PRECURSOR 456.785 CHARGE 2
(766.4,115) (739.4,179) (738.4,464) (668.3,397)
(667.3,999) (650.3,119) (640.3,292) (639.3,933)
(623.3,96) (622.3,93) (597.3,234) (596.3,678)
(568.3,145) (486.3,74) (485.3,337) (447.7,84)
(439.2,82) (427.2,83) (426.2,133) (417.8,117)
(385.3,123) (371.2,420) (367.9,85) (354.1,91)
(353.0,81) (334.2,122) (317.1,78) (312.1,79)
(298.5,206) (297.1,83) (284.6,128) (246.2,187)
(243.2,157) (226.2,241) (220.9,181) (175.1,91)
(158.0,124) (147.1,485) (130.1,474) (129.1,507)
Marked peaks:
158.0  y1-NH3
175.1  y1
226.2  b2
246.2  y2
317.1  y3
334.2  b6^2
426.2  b4
447.7  precursor-H2O^2
568.3  a5
596.3  b5
597.3  b5 isotope
650.3  b6-NH3
667.3  b6
668.3  b6 isotope
738.4  b7
739.4  b7 isotope
766.4  y7-H2O
Likeliest peptide: KPSIK[Acetyl]AAR (more likely than not) or RLTPQAVK (less likely)
More than one peptide fits the precursor and some of the fragments.
Measured neutral mass: 911.555 Da

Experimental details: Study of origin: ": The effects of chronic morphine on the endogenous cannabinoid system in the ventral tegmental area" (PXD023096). The specimen is from Rattus norvegicus. Data acquired on Orbitrap Fusion Lumos. Fragment tolerance: 0.5 m/z.